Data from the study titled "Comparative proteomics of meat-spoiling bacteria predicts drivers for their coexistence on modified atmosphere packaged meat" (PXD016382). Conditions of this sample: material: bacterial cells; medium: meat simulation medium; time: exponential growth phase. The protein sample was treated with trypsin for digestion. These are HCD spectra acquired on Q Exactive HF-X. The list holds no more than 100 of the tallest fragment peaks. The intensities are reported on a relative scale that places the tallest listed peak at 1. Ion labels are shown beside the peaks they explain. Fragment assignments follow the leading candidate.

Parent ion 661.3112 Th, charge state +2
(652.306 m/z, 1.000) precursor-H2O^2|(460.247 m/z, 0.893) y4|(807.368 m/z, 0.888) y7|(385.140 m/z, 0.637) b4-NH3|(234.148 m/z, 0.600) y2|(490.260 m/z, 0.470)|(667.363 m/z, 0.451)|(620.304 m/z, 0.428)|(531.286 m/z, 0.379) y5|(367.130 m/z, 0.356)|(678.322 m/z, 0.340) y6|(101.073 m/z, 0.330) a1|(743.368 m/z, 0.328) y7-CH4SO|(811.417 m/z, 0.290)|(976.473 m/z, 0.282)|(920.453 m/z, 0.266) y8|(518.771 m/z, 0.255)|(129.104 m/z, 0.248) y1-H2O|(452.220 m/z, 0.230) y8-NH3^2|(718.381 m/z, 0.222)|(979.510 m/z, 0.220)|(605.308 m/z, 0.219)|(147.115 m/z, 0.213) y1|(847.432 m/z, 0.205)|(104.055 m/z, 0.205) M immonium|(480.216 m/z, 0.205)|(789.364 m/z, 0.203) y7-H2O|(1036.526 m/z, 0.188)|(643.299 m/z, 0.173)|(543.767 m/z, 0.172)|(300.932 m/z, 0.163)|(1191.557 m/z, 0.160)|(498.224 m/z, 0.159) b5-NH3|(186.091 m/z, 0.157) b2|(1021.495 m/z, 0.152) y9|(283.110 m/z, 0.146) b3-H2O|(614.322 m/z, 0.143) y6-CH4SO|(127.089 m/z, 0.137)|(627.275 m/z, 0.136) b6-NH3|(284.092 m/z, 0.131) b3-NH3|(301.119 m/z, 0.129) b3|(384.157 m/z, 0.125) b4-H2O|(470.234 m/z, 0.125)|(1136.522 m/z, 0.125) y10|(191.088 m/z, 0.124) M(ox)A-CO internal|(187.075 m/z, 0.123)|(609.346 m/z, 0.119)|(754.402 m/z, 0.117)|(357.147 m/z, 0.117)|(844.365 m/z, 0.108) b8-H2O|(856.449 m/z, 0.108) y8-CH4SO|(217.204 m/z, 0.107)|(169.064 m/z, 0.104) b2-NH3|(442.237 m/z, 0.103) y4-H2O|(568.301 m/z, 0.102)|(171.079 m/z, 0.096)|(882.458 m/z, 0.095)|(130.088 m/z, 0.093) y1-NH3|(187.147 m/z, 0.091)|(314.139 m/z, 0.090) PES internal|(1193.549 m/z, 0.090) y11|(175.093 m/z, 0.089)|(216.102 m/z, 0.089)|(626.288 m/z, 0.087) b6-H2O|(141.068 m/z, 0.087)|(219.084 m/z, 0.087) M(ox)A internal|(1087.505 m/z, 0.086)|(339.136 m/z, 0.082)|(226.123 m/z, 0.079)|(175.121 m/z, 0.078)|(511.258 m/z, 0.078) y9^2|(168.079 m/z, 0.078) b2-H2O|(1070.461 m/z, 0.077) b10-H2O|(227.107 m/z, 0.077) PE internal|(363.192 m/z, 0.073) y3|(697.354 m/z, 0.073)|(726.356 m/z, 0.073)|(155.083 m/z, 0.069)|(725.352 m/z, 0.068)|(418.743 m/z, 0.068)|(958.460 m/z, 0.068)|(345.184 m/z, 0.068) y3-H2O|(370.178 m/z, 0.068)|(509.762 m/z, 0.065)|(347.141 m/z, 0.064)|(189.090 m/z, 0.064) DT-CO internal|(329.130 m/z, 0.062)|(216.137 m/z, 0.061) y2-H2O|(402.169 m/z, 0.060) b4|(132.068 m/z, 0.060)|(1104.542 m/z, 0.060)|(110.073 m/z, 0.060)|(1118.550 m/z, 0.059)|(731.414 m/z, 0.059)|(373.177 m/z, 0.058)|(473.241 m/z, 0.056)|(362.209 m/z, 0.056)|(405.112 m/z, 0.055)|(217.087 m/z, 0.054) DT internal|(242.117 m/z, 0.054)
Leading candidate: QGDTIEM(ox)APESK
Match probability: 0.99
Precursor mass error: +16.0 ppm; Order not shown by the fragments: none